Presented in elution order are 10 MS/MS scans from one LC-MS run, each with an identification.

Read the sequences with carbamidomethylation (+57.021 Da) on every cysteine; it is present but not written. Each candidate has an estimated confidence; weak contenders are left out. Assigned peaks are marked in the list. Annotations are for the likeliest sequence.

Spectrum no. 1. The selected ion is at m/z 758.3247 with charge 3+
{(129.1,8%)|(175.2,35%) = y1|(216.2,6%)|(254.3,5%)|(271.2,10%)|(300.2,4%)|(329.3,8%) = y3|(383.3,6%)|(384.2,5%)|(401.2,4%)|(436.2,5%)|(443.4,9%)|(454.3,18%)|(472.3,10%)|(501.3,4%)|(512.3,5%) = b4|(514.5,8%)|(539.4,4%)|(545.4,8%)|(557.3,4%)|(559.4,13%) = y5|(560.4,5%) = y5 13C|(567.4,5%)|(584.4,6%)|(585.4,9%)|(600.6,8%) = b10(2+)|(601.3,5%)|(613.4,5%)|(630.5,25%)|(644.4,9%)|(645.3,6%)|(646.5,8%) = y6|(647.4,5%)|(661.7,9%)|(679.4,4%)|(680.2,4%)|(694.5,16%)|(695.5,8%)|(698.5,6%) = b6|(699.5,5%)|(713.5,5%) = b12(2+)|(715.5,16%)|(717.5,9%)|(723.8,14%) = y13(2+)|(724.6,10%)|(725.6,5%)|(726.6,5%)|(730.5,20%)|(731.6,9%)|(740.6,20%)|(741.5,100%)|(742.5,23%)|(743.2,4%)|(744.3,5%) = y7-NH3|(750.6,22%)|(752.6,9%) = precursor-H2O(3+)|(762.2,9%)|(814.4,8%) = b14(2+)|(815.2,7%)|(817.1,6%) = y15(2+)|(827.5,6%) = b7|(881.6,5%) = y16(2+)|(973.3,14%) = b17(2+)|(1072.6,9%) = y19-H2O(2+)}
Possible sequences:
  (pyro)-QREDEGESREPESDSTEPGR	very high
Elemental formula: C88H137N29O42 | Protein: Micronemal protein 6 (MIC6, Q9XYH7) | Order not shown by the fragments: Q1-D4, S8-E10, P11-E12, S13-D14, T16-E17, P18-G19

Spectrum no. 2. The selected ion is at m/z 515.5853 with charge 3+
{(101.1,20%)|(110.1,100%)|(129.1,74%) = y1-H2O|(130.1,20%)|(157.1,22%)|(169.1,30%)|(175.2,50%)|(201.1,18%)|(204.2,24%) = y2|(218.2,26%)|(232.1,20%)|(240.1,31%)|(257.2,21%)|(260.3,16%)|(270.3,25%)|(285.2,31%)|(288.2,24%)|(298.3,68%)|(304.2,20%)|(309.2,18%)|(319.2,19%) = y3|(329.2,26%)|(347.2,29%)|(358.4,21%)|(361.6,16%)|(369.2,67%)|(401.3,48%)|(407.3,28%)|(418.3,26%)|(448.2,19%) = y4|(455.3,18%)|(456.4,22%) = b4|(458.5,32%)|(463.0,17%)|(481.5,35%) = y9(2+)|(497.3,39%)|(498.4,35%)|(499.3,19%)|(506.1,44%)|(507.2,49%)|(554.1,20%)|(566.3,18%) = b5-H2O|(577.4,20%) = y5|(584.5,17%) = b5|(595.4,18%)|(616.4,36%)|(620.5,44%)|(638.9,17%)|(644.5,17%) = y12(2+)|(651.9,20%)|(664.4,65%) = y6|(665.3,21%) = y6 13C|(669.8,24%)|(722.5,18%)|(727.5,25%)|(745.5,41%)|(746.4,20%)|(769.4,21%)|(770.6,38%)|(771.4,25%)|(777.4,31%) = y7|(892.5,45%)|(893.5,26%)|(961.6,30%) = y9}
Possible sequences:
  EKPTQPSLSEEDGK	high
Elemental formula: C64H105N17O27 | Protein: Kinesin motor domain-containing protein (TGME49_267370, S8EYX5) | Order not shown by the fragments: E1-K2, P3-T4, P6-S7, G13-K14

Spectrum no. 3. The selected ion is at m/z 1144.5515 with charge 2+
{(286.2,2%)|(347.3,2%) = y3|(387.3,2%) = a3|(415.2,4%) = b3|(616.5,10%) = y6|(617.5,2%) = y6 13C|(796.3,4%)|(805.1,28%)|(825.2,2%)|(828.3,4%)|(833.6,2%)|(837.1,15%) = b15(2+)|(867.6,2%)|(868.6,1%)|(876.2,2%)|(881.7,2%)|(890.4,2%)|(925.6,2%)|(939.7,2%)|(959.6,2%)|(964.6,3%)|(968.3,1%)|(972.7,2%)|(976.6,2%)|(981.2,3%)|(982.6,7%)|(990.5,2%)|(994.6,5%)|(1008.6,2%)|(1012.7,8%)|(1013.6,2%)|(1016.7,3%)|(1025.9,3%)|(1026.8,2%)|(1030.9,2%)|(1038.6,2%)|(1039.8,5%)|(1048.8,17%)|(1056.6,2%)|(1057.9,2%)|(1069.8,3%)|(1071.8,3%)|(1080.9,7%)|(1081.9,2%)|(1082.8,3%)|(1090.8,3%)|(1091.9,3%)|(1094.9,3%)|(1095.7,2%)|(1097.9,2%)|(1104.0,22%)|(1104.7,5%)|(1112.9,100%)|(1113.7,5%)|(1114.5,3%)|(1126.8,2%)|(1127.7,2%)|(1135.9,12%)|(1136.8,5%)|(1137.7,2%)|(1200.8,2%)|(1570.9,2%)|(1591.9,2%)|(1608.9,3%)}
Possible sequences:
  REEM(ox)RPSGEGHSSTDGLVTVK	high
Elemental formula: C92H154N30O36S | Protein: Uncharacterized protein (TGME49_222350, S8GJP0) | Order not shown by the fragments: R1-E3, M4-D15, G16-V18, T19-K21

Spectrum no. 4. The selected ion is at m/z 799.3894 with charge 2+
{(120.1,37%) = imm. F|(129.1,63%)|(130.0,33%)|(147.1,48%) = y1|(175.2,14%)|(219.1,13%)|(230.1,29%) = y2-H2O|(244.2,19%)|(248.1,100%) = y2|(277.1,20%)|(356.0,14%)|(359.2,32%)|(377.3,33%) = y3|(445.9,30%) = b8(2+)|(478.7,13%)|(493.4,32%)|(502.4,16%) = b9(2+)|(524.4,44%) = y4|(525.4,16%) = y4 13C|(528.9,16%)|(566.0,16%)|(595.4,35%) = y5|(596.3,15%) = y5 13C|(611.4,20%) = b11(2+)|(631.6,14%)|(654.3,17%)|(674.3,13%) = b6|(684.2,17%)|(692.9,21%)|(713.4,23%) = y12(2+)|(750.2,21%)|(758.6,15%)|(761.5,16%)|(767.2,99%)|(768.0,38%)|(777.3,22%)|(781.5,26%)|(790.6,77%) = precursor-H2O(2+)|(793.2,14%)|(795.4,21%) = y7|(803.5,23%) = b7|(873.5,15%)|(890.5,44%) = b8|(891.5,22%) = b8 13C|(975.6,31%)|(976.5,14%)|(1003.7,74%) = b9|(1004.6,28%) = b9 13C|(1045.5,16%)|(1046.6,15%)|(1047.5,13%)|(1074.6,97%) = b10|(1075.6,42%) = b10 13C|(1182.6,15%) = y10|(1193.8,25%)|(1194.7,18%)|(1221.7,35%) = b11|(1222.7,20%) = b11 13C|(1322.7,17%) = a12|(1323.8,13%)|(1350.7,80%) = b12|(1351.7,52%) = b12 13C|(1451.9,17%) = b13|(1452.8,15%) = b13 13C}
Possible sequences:
  TASREEESIAFETK	very high
Elemental formula: C67H108N18O27 | Protein: Nuclease and tudor domain-containing protein (SND1, A0A125YS68) | Order not shown by the fragments: T1-A2, S3-R4

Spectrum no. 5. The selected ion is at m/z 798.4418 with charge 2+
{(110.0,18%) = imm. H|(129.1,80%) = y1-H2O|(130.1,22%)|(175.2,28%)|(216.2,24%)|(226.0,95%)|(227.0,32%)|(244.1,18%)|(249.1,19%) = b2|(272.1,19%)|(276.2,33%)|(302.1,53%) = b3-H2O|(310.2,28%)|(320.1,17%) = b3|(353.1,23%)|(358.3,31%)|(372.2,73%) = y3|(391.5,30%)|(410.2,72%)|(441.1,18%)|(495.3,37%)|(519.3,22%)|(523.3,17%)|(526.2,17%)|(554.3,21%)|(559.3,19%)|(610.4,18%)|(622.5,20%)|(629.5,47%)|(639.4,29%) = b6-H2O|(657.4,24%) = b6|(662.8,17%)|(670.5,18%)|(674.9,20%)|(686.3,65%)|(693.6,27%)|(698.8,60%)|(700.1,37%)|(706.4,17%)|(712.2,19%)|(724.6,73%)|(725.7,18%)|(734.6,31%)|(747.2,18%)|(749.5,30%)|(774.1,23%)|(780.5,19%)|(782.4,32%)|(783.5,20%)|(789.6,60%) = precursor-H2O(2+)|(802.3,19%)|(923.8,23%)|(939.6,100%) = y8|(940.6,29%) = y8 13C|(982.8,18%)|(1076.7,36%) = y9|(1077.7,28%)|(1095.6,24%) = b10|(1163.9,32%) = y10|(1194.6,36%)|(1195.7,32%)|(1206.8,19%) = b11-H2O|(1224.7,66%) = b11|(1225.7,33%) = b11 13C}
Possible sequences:
  FTALSHPEVLEPKK	very high
Elemental formula: C74H118N18O21 | Protein: Heat shock protein 90, putative (TGME49_244560, A0A125YHZ8) | Order not shown by the fragments: F1-T2, P7-L10, P12-K14

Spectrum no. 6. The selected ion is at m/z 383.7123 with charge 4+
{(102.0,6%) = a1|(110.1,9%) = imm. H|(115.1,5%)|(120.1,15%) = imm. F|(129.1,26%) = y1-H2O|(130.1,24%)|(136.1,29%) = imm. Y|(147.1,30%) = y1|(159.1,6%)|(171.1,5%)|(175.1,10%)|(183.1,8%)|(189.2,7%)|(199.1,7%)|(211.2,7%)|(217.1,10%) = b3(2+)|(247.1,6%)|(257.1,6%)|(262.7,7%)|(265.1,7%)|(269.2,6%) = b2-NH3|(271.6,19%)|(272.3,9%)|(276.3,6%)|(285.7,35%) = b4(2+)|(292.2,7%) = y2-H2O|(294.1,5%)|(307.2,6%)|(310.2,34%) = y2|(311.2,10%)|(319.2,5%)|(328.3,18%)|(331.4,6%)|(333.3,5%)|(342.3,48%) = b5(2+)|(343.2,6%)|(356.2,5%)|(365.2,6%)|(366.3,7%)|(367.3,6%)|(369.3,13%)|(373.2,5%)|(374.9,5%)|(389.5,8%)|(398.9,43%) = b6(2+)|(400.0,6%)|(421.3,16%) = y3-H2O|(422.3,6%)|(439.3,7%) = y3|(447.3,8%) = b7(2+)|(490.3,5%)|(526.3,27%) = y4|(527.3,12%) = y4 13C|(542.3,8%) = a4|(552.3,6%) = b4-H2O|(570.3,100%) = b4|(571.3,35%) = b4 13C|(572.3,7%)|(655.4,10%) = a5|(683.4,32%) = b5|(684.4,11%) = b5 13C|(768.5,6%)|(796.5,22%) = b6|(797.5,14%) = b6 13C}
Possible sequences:
  ERFHILPLSEYK	very high
Elemental formula: C72H110N18O19 | Protein: Myosin-A (O00934) | Order not shown by the fragments: E1-F3

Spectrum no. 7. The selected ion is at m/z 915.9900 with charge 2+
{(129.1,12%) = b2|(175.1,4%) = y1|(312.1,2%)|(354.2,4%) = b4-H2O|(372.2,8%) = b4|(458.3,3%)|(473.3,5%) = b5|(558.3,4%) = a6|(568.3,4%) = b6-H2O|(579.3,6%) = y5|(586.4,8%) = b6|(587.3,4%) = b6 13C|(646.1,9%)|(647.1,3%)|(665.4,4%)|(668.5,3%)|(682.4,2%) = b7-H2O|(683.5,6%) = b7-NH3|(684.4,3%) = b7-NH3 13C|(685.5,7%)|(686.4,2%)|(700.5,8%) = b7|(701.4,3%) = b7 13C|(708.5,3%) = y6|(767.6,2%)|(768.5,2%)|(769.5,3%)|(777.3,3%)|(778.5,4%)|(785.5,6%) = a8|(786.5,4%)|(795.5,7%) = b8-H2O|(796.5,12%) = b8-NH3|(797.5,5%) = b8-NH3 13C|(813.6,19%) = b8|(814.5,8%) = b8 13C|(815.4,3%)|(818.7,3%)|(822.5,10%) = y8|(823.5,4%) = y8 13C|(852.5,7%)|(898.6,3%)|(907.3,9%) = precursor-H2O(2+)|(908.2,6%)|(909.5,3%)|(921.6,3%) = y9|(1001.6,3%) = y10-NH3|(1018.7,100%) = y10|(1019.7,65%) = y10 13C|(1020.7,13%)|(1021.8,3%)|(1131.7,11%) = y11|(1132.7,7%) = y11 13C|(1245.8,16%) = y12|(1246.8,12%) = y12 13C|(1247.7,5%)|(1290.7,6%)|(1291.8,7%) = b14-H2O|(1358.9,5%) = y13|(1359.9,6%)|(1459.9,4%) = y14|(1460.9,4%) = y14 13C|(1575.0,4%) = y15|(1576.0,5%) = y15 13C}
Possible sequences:
  GAKDTLNIPVGGEGLYAR	very high
Elemental formula: C80H131N23O26 | Protein: Transmembrane protein (TGME49_229920, A0A125YS26) | Order not shown by the fragments: G1-A2, G14-A17

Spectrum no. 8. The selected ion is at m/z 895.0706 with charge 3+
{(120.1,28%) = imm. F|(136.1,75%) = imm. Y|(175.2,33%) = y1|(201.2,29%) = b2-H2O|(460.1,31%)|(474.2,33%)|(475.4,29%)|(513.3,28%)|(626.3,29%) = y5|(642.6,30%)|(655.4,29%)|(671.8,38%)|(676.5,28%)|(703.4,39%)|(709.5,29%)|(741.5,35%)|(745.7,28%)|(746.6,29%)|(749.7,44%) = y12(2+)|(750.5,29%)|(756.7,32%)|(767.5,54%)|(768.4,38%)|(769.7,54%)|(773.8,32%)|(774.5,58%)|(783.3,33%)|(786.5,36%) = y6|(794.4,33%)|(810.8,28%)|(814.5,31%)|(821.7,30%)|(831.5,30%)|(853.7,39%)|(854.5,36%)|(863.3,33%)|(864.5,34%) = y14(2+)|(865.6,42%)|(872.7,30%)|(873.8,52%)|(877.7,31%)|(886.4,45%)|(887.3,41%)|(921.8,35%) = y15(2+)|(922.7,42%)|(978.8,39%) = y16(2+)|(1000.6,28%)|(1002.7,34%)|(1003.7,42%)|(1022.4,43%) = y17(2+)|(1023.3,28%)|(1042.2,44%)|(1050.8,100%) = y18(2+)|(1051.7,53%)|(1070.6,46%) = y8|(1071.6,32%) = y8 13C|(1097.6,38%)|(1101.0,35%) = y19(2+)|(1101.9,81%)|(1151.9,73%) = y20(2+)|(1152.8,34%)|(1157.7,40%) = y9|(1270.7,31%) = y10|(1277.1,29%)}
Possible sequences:
  MSYTTGSIDDDNILSHFCHNISR	very high
Elemental formula: C112H171N33O40S2 | Protein: Glucose-6-phosphate 1-dehydrogenase (TGME49_294200, A0A125YWK7) | Order not shown by the fragments: M1-Y3, N12-I13, H16-F17, H19-S22

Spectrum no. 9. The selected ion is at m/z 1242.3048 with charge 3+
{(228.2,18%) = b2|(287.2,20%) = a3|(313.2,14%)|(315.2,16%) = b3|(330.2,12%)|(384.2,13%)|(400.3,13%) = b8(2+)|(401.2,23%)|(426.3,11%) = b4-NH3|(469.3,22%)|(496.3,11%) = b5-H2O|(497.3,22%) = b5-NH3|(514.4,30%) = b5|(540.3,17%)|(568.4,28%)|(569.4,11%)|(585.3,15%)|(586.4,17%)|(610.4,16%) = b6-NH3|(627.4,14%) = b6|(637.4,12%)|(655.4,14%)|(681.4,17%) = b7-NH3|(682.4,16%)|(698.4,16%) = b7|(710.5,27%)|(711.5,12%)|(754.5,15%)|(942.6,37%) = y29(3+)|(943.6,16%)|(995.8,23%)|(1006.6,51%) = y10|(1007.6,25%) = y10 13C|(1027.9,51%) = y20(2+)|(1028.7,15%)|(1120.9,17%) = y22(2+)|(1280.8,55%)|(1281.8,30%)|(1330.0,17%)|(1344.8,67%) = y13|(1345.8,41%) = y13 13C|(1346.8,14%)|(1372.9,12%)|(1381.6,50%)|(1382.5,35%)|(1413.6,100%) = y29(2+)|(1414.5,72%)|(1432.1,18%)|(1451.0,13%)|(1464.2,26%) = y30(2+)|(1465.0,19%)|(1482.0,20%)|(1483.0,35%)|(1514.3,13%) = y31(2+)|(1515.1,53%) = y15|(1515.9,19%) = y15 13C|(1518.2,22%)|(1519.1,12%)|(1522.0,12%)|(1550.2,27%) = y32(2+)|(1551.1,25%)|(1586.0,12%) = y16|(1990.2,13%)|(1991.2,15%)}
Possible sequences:
  LNSQALATTPAGSSSVSVPSFHAGLPQLPTGSSVVM(ox)GR	high
Elemental formula: C160H262N46O54S | Protein: Proteophosphoglycan ppg4, related (TGME49_224540, S8F0G0) | Order not shown by the fragments: L1-N2, Q4-A5, P10-V16, S17-V18, P19-H22, G24-L25, P26-L28, P29-R38

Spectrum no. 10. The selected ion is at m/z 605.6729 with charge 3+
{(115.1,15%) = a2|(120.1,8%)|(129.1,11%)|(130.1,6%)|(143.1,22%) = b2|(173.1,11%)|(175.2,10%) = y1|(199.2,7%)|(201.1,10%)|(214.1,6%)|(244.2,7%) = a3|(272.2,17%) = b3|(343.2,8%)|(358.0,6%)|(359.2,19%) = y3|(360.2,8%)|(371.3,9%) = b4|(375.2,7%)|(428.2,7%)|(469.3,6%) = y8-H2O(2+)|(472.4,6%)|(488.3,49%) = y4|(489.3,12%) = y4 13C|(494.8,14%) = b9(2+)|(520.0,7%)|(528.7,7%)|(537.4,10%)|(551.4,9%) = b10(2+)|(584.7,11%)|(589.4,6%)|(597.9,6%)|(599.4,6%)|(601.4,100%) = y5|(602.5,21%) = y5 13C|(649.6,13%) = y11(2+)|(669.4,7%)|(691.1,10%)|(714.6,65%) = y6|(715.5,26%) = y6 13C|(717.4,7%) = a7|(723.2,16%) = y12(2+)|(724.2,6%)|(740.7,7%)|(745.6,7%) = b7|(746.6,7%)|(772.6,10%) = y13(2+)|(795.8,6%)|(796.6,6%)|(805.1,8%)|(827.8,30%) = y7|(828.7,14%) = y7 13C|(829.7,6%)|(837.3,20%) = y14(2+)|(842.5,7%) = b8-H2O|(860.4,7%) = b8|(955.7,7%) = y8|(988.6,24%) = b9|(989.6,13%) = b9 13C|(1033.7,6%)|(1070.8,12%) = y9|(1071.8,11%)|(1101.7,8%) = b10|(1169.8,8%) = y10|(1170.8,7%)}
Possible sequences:
  AAEVM(ox)KVDQLLLEAIR	very high
Elemental formula: C79H139N21O25S | Protein: GYF domain-containing protein (TGME49_311880, A0A125YI95) | Order not shown by the fragments: A14-I15

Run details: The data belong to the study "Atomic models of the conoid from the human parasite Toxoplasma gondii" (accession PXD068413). Sample: Toxoplasma gondii. The enzyme used for digestion was trypsin. The spectra were recorded on Orbitrap Eclipse. MS2 resolution: low (0.5 m/z tolerance).